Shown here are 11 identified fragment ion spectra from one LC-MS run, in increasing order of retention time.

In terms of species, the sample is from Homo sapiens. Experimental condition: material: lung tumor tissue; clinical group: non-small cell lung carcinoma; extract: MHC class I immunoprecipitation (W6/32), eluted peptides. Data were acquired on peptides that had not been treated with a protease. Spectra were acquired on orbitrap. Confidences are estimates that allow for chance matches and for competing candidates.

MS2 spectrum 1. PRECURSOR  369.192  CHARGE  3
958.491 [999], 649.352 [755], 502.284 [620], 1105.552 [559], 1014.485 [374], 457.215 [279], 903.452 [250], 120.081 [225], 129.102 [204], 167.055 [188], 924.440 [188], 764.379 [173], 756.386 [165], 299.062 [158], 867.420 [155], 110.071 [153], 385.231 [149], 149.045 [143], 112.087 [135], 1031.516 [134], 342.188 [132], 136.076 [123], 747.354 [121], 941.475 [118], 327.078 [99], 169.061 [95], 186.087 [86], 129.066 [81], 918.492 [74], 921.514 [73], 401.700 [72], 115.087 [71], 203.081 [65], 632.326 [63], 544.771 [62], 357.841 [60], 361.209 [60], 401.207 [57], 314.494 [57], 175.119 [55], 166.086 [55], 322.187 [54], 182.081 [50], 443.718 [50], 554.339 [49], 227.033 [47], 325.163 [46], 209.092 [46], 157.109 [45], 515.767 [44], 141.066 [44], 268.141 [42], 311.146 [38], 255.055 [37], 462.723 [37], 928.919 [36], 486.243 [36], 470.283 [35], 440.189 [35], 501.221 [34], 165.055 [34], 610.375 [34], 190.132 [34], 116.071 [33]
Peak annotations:
| m/z | ion |
|---|---|
| 166.086 | y1 +F |
| 322.187 | y2 +R |
| 649.352 | y5 +GNR |
| 764.379 | y6 +D |
| 186.087 | b2 +GQ |
| 342.188 | b3 +R |
| 457.215 | b4 +D |
| 632.326 | y5-17 |
| 747.354 | y6-17 |
| 903.452 | y7-17 |
| 1031.516 | y8-17 |
| 515.767 | y8-18(2+) |
| 169.061 | b2-17 |
| 325.163 | b3-17 |
| 440.189 | b4-17 |
| 112.087 | R-17 immonium |
| 120.081 | F immonium |
Peptide candidates:
  GQRDGNRRF (confidence 99%)
Share of listed intensity explained: 31% | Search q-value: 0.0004 | Stretches of unproven order: G1-Q2, G5-R7

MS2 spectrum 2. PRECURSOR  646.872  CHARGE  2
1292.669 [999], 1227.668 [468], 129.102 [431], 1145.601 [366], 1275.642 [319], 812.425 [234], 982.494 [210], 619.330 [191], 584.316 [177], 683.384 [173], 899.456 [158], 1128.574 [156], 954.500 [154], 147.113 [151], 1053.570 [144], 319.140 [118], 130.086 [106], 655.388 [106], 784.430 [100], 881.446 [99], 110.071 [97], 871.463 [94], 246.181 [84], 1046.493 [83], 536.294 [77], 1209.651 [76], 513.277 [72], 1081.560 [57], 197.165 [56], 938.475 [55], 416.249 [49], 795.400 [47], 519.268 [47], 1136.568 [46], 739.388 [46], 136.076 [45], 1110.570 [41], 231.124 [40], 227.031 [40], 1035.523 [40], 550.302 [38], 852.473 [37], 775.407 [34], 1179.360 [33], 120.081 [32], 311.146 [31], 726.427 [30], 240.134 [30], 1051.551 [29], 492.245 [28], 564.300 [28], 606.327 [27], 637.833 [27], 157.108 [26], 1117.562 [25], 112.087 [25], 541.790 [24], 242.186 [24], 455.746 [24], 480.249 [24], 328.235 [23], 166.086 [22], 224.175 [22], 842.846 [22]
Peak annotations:
| m/z | ion |
|---|---|
| 319.140 | y2 +HY |
| 775.407 | y6 |
| 938.475 | y7 +Y |
| 1051.551 | y8 +I |
| 242.186 | b2 +KL |
| 224.175 | b2-18 |
| 110.071 | H immonium |
| 136.076 | Y immonium |
Peptide candidates:
  KLIYEKAKHY (confidence 90%)
Share of listed intensity explained: 6% | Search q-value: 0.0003 | Stretches of unproven order: K1-L2, E5-K8, H9-Y10
Looks chimeric with: RVQEAVESM[Oxidation]VK/2 at m/z 646.34, with y1 147.113, y2 246.181, y4 480.249, b4 513.277, b5 584.316, b6 683.384, b7 812.425, b8 899.456, b9 1046.493

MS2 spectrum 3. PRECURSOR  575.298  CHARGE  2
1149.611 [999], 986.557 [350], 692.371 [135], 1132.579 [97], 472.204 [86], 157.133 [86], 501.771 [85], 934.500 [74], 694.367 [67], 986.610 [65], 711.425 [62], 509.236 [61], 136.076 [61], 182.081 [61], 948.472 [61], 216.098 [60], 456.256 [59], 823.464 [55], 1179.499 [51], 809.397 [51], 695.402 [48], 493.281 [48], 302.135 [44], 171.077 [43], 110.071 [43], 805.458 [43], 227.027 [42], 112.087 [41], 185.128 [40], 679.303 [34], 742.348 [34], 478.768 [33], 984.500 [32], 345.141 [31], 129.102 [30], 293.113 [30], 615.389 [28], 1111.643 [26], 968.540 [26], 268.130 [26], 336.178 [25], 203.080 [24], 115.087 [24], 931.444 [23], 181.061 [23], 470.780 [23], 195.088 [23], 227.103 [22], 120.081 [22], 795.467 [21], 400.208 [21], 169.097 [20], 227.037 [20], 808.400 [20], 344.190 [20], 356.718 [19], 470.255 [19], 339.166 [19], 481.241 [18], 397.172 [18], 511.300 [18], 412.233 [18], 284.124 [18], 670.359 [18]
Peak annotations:
| m/z | ion |
|---|---|
| 182.081 | y1 +Y |
| 692.371 | y5 |
| 805.458 | y6 +L |
| 934.500 | y7 +E |
| 216.098 | b2 +SQ |
| 345.141 | b3 +E |
| 112.087 | R-17 immonium |
| 136.076 | Y immonium |
Peptide candidates:
  SQELPREKY (confidence 90%)
Share of listed intensity explained: 13% | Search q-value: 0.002 | Stretches of unproven order: S1-Q2, P5-K8

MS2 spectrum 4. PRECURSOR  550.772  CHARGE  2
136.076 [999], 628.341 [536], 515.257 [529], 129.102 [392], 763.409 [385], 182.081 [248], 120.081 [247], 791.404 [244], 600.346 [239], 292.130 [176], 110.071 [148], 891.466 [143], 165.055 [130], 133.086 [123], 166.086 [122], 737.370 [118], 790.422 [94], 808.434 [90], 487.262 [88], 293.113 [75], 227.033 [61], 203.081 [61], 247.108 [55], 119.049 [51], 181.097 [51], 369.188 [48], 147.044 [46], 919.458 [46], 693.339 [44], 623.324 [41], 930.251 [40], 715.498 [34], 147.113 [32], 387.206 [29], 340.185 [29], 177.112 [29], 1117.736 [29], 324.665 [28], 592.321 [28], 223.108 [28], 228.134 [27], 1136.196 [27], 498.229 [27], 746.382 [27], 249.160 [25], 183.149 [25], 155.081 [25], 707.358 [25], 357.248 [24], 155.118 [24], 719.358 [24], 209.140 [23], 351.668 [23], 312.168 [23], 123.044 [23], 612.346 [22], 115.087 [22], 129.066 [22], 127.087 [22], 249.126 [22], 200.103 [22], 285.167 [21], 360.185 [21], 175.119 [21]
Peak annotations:
| m/z | ion |
|---|---|
| 182.081 | y1 +Y |
| 285.167 | b2 +RQ |
| 515.257 | b4 +TE |
| 628.341 | b5 +I |
| 791.404 | b6 +Y |
| 919.458 | b7 +Q |
| 292.130 | y2-18 |
| 293.113 | y2-17 |
| 369.188 | b3-17 |
| 498.229 | b4-17 |
| 249.126 | b4-18(2+) |
| 487.262 | a4 |
| 600.346 | a5 |
| 763.409 | a6 |
| 891.466 | a7 |
| 136.076 | Y immonium |
Peptide candidates:
  RQTEIYQY (confidence 99%)
Share of listed intensity explained: 59% | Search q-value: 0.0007 | Stretches of unproven order: R1-Q2, T3-E4

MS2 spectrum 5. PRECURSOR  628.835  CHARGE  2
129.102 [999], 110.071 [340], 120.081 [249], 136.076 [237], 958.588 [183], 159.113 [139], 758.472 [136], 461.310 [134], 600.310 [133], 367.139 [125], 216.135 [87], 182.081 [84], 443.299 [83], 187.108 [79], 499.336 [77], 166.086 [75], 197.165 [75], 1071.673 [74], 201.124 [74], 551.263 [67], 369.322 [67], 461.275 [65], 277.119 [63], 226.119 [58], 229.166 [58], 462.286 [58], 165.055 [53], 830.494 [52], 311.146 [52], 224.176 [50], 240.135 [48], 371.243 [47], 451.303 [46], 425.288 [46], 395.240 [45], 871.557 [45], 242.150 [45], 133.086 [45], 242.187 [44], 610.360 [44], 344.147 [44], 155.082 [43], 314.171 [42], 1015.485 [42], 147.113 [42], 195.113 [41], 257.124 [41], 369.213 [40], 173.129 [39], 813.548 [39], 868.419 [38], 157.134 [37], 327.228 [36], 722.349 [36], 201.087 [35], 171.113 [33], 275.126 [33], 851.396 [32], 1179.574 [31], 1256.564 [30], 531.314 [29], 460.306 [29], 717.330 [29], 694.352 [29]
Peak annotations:
| m/z | ion |
|---|---|
| 166.086 | y1 +F |
| 694.352 | y6 |
| 868.419 | y8 +SS |
| 1015.485 | y9 +F |
| 242.187 | b2 +KL |
| 277.119 | y2-17 |
| 851.396 | y8-17 |
| 224.176 | b2-18 |
| 371.243 | b3-18 |
| 120.081 | F immonium |
Peptide candidates:
  KLFSSKSNAQF (confidence 90%)
Share of listed intensity explained: 12% | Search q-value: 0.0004 | Stretches of unproven order: K1-L2, K6-Q10
Looks chimeric with: SVISIMKPVRK/2 at m/z 629.39, with y1 147.113, b2 187.108, y4 499.336, y6 758.472, y7 871.557, y8 958.588, y9 1071.673

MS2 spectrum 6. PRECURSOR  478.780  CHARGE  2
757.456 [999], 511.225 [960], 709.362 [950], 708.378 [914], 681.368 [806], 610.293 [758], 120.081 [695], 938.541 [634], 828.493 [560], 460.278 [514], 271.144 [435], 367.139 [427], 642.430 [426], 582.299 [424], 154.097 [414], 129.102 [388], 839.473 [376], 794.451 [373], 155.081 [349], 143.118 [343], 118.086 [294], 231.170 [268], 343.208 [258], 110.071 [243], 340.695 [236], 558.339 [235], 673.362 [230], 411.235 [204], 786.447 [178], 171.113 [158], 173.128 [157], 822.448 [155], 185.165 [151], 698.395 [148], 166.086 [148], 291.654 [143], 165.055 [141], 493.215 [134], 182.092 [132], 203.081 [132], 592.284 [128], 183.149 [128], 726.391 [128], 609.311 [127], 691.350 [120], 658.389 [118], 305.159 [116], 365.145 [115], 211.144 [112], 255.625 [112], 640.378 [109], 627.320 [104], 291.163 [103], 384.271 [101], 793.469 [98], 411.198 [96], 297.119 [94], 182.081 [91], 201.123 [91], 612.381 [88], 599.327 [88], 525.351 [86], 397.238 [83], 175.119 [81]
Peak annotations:
| m/z | ion |
|---|---|
| 118.086 | y1 +V |
| 231.170 | y2 +L |
| 642.430 | y6 |
| 757.456 | y7 +D |
| 828.493 | y8 +A |
| 627.320 | b6 |
| 726.391 | b7 +V |
| 839.473 | b8 +L |
| 182.092 | b2-18 |
| 297.119 | b3-18 |
| 511.225 | b5-17 |
| 255.625 | b5-18(2+) |
| 609.311 | b6-18 |
| 610.293 | b6-17 |
| 305.159 | b6-18(2+) |
| 708.378 | b7-18 |
| 709.362 | b7-17 |
| 822.448 | b8-17 |
| 411.235 | b8-18(2+) |
| 599.327 | a6 |
| 698.395 | a7 |
Peptide candidates:
  QADGRVVLV (confidence 99%)
Share of listed intensity explained: 44% | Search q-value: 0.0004 | Stretches of unproven order: G4-V6

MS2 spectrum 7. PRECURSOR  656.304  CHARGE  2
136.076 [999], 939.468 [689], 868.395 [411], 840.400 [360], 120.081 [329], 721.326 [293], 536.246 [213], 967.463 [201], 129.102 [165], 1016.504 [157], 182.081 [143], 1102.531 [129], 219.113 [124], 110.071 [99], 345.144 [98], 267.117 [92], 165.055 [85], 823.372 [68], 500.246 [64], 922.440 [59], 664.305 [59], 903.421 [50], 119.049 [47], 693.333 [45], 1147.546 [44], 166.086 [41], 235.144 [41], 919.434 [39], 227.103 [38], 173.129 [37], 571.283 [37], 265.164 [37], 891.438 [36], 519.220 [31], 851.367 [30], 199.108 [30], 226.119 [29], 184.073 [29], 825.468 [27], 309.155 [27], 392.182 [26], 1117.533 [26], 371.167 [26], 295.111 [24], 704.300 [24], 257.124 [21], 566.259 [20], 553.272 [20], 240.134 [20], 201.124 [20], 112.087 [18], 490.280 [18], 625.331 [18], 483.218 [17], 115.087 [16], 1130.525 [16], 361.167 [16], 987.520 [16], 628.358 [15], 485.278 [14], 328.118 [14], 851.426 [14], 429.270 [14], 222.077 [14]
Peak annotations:
| m/z | ion |
|---|---|
| 182.081 | y1 +Y |
| 345.144 | y2 +Y |
| 536.246 | b4 |
| 664.305 | b5 +Q |
| 721.326 | b6 +G |
| 361.167 | b6(2+) |
| 868.395 | b7 +F |
| 967.463 | b8 +V |
| 1130.525 | b9 +Y |
| 519.220 | b4-17 |
| 704.300 | b6-17 |
| 851.367 | b7-17 |
| 693.333 | a6 |
| 840.400 | a7 |
| 939.468 | a8 |
| 1102.531 | a9 |
| 112.087 | R-17 immonium |
| 120.081 | F immonium |
| 136.076 | Y immonium |
Peptide candidates:
  RTYDQGFVYY (confidence 99%)
Share of listed intensity explained: 69% | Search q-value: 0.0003 | Stretches of unproven order: R1-D4

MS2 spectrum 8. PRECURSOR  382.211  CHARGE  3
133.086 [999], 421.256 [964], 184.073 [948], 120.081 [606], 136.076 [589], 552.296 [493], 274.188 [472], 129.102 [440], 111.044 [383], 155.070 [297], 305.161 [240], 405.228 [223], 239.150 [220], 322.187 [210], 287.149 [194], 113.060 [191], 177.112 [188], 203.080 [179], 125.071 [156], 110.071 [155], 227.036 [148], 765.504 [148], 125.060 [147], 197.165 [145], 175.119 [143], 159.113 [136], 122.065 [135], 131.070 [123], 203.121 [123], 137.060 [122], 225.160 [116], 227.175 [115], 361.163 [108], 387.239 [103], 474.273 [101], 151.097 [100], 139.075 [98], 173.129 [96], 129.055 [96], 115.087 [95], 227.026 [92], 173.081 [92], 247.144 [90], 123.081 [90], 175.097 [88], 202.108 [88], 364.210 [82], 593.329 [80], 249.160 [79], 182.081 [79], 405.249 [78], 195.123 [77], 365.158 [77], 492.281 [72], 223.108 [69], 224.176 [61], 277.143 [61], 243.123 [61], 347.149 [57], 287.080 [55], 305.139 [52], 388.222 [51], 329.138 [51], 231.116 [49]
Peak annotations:
| m/z | ion |
|---|---|
| 322.187 | y2 +RF |
| 421.256 | y3 +V |
| 552.296 | y4 +M |
| 405.249 | b3 +KLY |
| 492.281 | b4 +S |
| 593.329 | b5 +T |
| 305.161 | y2-17 |
| 224.176 | b2-18 |
| 225.160 | b2-17 |
| 387.239 | b3-18 |
| 388.222 | b3-17 |
| 474.273 | b4-18 |
| 120.081 | F immonium |
| 136.076 | Y immonium |
Peptide candidates:
  KLYSTMVRF (confidence 99%)
Share of listed intensity explained: 31% | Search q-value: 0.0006 | Stretches of unproven order: K1-Y3, R8-F9

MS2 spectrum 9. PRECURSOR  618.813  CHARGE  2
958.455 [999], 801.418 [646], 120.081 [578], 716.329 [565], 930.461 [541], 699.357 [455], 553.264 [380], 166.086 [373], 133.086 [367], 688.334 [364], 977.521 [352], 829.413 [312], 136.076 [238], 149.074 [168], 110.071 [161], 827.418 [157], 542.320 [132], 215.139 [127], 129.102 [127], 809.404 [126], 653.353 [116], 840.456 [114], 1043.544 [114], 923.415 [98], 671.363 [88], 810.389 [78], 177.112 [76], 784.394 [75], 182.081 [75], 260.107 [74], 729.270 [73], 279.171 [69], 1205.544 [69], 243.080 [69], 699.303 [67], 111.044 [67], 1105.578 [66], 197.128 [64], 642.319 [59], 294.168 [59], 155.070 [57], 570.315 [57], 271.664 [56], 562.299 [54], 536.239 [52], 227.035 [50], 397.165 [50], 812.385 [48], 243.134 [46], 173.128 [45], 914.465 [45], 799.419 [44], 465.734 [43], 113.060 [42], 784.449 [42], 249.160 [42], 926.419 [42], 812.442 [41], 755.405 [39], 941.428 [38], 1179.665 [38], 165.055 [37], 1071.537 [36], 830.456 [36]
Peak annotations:
| m/z | ion |
|---|---|
| 166.086 | y1 +F |
| 279.171 | y2 +L |
| 840.456 | y6 |
| 977.521 | y7 +H |
| 1105.578 | y8 +Q |
| 260.107 | b2 +MQ |
| 397.165 | b3 +H |
| 553.264 | b4 +R |
| 716.329 | b5 +Y |
| 829.413 | b6 +I |
| 958.455 | b7 +E |
| 1071.537 | b8 +L |
| 243.080 | b2-17 |
| 536.239 | b4-17 |
| 699.303 | b5-17 |
| 812.385 | b6-17 |
| 941.428 | b7-17 |
| 688.334 | a5 |
| 801.418 | a6 |
| 930.461 | a7 |
| 1043.544 | a8 |
| 215.139 | int(IE-28) |
| 243.134 | int(IE) |
| 294.168 | int(HR) |
| 562.299 | int(RYIE) |
| 570.315 | int(HRYI) |
| 110.071 | H immonium |
| 120.081 | F immonium |
| 136.076 | Y immonium |
Peptide candidates:
  MQHRYIELF (confidence 99%)
Share of listed intensity explained: 68% | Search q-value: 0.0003 | Stretches of unproven order: none

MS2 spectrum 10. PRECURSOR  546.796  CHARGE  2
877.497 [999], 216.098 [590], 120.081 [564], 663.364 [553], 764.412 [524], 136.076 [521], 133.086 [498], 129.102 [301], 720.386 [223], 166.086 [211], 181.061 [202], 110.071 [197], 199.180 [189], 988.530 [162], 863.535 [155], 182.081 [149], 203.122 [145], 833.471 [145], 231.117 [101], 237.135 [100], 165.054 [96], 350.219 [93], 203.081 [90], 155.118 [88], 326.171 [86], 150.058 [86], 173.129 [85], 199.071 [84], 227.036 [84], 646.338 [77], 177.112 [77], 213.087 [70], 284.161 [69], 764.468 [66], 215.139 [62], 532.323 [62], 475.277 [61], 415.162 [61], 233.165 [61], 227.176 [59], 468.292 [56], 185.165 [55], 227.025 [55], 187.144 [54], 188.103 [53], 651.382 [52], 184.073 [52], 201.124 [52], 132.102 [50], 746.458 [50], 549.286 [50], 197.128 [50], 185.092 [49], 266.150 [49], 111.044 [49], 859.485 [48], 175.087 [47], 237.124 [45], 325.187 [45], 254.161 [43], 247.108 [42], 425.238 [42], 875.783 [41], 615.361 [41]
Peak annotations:
| m/z | ion |
|---|---|
| 150.058 | y1 +M |
| 663.364 | y5 |
| 764.412 | y6 +T |
| 877.497 | y7 +I |
| 216.098 | b2 +SQ |
| 549.286 | y4-17 |
| 646.338 | y5-17 |
| 859.485 | y7-18 |
| 988.530 | y8-17 |
| 199.071 | b2-17 |
| 188.103 | a2 |
| 187.144 | int(IT-28) |
| 197.128 | int(IT-18) |
| 215.139 | int(IT) |
| 254.161 | int(PR) |
| 468.292 | int(ITPR) |
| 120.081 | F immonium |
Peptide candidates:
  SQITPRLFM (confidence 99%)
Share of listed intensity explained: 44% | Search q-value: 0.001 | Stretches of unproven order: S1-Q2, P5-F8

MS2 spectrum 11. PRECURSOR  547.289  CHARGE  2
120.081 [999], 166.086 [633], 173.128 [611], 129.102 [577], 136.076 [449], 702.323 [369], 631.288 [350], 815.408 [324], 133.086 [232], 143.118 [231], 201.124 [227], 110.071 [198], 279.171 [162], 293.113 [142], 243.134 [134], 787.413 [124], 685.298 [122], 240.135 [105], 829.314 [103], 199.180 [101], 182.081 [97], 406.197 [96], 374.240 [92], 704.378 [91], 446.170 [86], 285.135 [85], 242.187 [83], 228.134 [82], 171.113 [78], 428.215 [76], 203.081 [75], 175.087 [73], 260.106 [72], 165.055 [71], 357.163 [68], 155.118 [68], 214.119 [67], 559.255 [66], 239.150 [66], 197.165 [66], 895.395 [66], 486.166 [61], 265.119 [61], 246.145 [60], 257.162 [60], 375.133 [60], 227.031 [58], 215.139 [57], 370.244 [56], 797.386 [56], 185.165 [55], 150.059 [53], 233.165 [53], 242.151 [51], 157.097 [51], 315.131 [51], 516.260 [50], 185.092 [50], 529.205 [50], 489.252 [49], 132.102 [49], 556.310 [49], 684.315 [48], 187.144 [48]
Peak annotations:
| m/z | ion |
|---|---|
| 166.086 | y1 +F |
| 279.171 | y2 +L |
| 257.162 | b2 +KQ |
| 516.260 | b4 +MQ |
| 631.288 | b5 +D |
| 702.323 | b6 +A |
| 815.408 | b7 +L |
| 239.150 | b2-18 |
| 240.135 | b2-17 |
| 684.315 | b6-18 |
| 685.298 | b6-17 |
| 787.413 | a7 |
| 315.131 | int(QDA) |
| 375.133 | int(MQD) |
| 428.215 | int(QDAL) |
| 446.170 | int(MQDA) |
| 120.081 | F immonium |
Peptide candidates:
  KQMQDALLF (confidence 99%)
Share of listed intensity explained: 41% | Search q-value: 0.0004 | Stretches of unproven order: K1-Q2, M3-Q4